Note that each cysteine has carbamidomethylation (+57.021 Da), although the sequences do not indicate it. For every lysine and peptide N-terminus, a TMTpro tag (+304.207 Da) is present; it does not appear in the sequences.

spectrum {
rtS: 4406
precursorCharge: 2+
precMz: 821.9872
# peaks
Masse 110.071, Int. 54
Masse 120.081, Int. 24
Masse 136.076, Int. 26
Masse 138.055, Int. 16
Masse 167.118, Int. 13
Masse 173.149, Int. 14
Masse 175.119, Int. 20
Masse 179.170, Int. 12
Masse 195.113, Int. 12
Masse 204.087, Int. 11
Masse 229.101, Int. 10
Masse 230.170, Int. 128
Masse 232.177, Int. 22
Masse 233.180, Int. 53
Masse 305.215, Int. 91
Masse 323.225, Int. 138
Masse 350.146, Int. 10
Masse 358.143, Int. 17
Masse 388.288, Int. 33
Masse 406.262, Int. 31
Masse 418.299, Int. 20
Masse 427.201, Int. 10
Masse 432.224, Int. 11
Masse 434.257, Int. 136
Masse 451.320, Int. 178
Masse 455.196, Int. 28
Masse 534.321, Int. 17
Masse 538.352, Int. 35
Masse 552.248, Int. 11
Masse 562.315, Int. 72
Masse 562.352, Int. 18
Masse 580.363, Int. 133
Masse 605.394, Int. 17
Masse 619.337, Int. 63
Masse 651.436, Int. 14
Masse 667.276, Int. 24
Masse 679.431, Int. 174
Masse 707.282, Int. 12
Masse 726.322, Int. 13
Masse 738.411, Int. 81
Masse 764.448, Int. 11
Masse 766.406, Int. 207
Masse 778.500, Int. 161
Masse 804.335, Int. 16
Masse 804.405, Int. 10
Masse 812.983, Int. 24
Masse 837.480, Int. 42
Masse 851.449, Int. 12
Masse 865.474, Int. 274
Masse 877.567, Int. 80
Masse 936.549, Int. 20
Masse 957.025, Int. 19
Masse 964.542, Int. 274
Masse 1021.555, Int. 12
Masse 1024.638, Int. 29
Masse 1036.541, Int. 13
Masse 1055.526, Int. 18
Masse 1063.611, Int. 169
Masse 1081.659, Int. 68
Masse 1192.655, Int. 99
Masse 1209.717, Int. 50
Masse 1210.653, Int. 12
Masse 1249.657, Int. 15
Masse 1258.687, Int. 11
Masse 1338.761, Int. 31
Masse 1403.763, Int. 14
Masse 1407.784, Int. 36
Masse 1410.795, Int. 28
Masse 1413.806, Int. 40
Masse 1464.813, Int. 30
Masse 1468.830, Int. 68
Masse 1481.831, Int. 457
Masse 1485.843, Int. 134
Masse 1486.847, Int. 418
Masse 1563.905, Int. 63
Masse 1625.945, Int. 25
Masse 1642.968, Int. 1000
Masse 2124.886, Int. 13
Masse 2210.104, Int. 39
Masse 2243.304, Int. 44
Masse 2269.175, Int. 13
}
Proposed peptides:
1. EQGFVVVEK | secure
PTMs: only the fixed ones
Chemical formula: C63[13C]14H125N13[15N]4O21
Calculated mass: 1641.9587 Da
Mass error: +0.7 ppm
Matched intensity: 60%
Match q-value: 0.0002
Precursor neutral mass: 1641.960 Da
Residues the ladder does not order: none
Matched peaks: {"1642.97": "parent", "865.47": "b(5)", "964.54": "b(6)", "766.41": "b(4)", "451.32": "y(1)", "679.43": "y(3)", "1063.61": "b(7)", "778.50": "y(4)", "434.26": "b(1)", "580.36": "y(2)", "1192.66": "b(8)", "305.22": "cleaved tag", "738.41": "a(4)", "877.57": "y(5)", "562.32": "b(2)", "1081.66": "y(7)", "619.34": "b(3)", "1209.72": "y(8)", "837.48": "a(5)", "406.26": "a(1)", "1024.64": "y(6)", "120.08": "F immonium", "812.98": "parent-H2O^2", "936.55": "a(6)", "562.35": "y(2)-H2O", "534.32": "a(2)", "432.22": "internal-QGFV"}

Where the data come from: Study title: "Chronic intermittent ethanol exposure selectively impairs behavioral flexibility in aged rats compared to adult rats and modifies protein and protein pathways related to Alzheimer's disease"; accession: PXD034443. Sample organism: Rattus norvegicus. Protease for the digest: trypsin. The instrument was Q Exactive HF.